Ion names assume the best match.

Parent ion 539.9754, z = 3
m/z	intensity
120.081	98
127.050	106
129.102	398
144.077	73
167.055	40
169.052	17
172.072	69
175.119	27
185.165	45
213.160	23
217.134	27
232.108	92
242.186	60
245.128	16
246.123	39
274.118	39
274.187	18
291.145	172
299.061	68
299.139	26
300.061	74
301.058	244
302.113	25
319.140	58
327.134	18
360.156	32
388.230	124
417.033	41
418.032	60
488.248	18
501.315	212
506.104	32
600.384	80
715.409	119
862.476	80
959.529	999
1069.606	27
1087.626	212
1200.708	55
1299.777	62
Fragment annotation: 120.08 is immonium F, 144.08 is a1, 172.07 is b1, 175.12 is y1, 185.17 is int. VL-CO, 213.16 is int. VL, 217.13 is int. PF-CO, 242.19 is int. LK, 245.13 is int. PF, 274.19 is y2, 291.15 is a2, 302.11 is b2-NH3, 319.14 is b2, 360.16 is int. PFD, 388.23 is y3, 488.25 is int. KPFD, 501.32 is y4, 600.38 is y5, 715.41 is y6, 862.48 is y7, 959.53 is y8, 1069.61 is y9-H2O, 1087.63 is y9, 1200.71 is y10, 1299.78 is y11
ID: [Carbamidomethyl]-NFVLKPFDVINVR, 85%
Chemical formula: C76H120N20O19 | Mass error: +0.3 ppm | Share of listed intensity explained: 68% | Taxon: Flavobacterium johnsoniae

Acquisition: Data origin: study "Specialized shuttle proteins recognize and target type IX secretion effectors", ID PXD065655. Sample source (organism): Flavobacterium johnsoniae. Conditions of this sample: strain: CJ1827 (streptomycin-resistant derivative of ATCC 17061); material: cell lysate; medium: Casitone Yeast Extract (CYE); extract: anti-GFP co-immunoprecipitation after DSSO cross-linking. Proteolytic enzyme: trypsin. The data come from Q Exactive Plus. Note that fragments of known charge are reported as if singly charged.